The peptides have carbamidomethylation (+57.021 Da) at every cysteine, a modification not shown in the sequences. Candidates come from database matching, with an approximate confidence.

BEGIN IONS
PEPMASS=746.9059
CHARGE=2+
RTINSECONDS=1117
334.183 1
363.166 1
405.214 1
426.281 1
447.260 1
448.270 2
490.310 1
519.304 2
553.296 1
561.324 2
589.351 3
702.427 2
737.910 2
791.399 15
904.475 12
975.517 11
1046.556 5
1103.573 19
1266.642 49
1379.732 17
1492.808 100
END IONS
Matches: {"ILYGAALTEEEKR": 0.99}
Modified residues: none | Molecular formula: C66H109N17O22 | Monoisotopic mass: 1491.7933 Da | Explained intensity: 95% | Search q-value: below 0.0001 | Residues the ladder does not order: T8-R13
Identified fragments:
* 1492.808 = p
* 1266.642 = y11
* 1103.573 = y10
* 1379.732 = y12
* 791.399 = y6
* 904.475 = y7
* 975.517 = y8
* 1046.556 = y9
* 737.910 = p-H2O++
* 702.427 = b7
* 363.166 = internal YGAA
* 447.260 = b4
* 405.214 = internal LYGA

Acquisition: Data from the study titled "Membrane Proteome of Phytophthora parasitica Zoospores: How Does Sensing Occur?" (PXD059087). This sample is of Phytophthora nicotianae origin. Recorded for this sample: material: zoospore flagella membrane fraction; time: zoospore stage; medium: V8 liquid medium, then 2% water agar for 7 days, zoospores released in water; extract: membrane-enriched (Mem-PER), SDS-PAGE gel band in-gel tryptic digest. The peptides result from digestion with trypsin. The instrument was timsTOF Pro.